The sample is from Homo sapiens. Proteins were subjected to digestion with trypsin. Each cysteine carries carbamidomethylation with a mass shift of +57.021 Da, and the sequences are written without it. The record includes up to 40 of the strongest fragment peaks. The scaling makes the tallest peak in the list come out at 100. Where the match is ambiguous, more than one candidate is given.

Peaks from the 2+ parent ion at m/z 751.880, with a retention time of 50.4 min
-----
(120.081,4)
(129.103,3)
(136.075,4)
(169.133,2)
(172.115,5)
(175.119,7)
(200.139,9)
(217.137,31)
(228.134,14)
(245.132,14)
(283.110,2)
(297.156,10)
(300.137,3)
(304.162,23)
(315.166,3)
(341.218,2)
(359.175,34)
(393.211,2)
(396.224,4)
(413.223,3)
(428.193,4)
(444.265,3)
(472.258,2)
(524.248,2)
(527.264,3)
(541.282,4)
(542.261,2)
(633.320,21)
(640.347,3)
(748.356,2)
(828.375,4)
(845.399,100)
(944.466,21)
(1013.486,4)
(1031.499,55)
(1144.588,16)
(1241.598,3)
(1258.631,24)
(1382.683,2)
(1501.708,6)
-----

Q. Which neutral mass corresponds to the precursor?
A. 1501.745 Da, obtained as 2 × (m/z − 1.00728).

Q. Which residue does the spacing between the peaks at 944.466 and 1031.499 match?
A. The gap amounts to 87.033; the matching residue is serine (S) at residue mass 87.032.

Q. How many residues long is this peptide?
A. It contains 13 residues.

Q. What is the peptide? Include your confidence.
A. MINLSVPDTIDER 99%

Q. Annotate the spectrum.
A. y1 +R at 175.119 | y2 +E at 304.162 | y5 +TID at 633.320 | y7 +PD at 845.399 | y8 +V at 944.466 | y9 +S at 1031.499 | y10 +L at 1144.588 | y11 +N at 1258.631 | b2 +MI at 245.132 | b3 +N at 359.175 | b4 +L at 472.258 | y7-NH3 at 828.375 | y9-H2O at 1013.486 | y11-NH3 at 1241.598 | b5-H2O at 541.282 | b5-NH3 at 542.261 | b6-H2O at 640.347 | a2 at 217.137 | a4 at 444.265 | internal IN-CO at 200.139 | internal IN at 228.134 | internal NLS-H2O at 297.156 | internal NLS at 315.166 | internal INL at 341.218

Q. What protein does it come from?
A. Plastin-2 (LCP1, P13796), residues 166 to 178 (not unique: other genes encoding it, 1).

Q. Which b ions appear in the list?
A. b2, b3 and b4.

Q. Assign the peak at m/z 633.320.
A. m/z 633.320 corresponds to y5, i.e. the last 5 residues (TIDER), charge 1+.